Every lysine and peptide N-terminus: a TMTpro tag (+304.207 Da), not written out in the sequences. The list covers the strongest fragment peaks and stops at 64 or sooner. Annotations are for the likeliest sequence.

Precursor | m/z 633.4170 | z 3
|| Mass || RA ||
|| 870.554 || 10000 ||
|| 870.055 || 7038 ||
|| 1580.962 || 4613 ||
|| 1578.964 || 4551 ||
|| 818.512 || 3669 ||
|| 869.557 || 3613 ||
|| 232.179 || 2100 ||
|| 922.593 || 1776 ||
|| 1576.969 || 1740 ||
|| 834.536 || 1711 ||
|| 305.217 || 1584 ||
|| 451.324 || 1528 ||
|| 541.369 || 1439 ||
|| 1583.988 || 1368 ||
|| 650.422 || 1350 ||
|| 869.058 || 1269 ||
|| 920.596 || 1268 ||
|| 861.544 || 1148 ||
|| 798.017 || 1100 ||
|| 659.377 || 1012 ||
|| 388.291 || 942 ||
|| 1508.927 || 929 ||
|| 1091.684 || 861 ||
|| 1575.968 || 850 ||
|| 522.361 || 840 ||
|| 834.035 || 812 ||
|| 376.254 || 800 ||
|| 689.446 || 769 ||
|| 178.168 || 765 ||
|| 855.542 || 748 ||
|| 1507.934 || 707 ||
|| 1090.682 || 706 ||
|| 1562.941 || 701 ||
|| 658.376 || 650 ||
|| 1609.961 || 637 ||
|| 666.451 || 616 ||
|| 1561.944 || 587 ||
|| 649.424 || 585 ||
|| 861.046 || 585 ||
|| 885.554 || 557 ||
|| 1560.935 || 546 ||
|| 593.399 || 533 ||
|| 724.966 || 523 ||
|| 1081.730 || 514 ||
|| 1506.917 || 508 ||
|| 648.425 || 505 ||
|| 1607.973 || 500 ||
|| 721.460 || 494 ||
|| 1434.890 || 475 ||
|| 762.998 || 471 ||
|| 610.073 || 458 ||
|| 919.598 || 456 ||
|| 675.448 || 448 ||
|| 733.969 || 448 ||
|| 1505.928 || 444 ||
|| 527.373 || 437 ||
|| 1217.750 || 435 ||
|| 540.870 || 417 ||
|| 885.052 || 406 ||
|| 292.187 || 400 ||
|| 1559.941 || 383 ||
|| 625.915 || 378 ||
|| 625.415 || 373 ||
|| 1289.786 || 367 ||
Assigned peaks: 451.324 (y1 +K), 649.424 (y3 +PT), 1090.682 (y7), 376.254 (b1 +A), 625.415 (b6 2+), 305.217 (whole tag), 625.915 (b6 2+ isotope), 1091.684 (y7 isotope)
Best hit: AKLNITPTK
Certainty: fairly high
Alternative assignments: none found
Molecular formula: C68[13C]21H155N15[15N]6O22 | Monoisotopic mass: 1897.2182 Da | Precursor error: +5.8 ppm | Explained intensity: 9% | Source protein: Transcription elongation factor SPT6 (Supt6h, Q62383) | Position in protein: 614-622 | Organism: Mus musculus | Precursor neutral mass: 1897.229 Da | Stretches of unproven order: L3-T6, P7-T8

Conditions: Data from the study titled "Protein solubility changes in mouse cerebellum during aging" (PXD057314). The sample originates from Mus musculus. The sample: run type: fraction series; material: cerebellum; fraction: 42. Digestion enzyme: trypsin. Instrument = Orbitrap Exploris 480; fragmentation = HCD.